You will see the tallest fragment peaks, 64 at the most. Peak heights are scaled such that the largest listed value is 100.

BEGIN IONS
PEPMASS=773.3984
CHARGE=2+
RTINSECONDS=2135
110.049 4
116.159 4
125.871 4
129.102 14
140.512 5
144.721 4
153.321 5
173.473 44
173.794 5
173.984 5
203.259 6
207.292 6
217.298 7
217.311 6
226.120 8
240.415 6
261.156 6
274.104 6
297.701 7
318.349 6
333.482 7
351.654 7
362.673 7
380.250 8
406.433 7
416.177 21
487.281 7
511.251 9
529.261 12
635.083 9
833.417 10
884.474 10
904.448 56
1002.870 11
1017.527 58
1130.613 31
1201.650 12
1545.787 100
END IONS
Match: DTGAALLAESRAEKN
Certainty: very high, 99%
Modifications: none | Monoisotopic mass: 1544.7794 Da | Precursor mass error: +1.8 ppm | Cleavages seen: 7 of 14 | Protein match: Sulfhydryl oxidase 1 (QSOX1, O00391) | Stretches of unproven order: D1-G3, E9-E13, K14-N15
Fragment matches: {"y2": 261.156, "b3": 274.104, "b5": 416.177, "b6-H2O": 511.251, "b6": 529.261, "y7": 833.417, "y8": 904.448, "y9": 1017.527, "y10": 1130.613, "y11": 1201.650, "precursor": 1545.787}

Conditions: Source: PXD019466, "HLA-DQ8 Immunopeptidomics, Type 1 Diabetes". Sample species: Homo sapiens. Experimental condition: material: B lymphoblastoid cells (EBV-transformed), HLA-DQ8 immunopurified peptides; extract: anti-HLA-DQ immunoaffinity, acid elution. Enzyme field: none; sample not digested. Instrument: Orbitrap Fusion.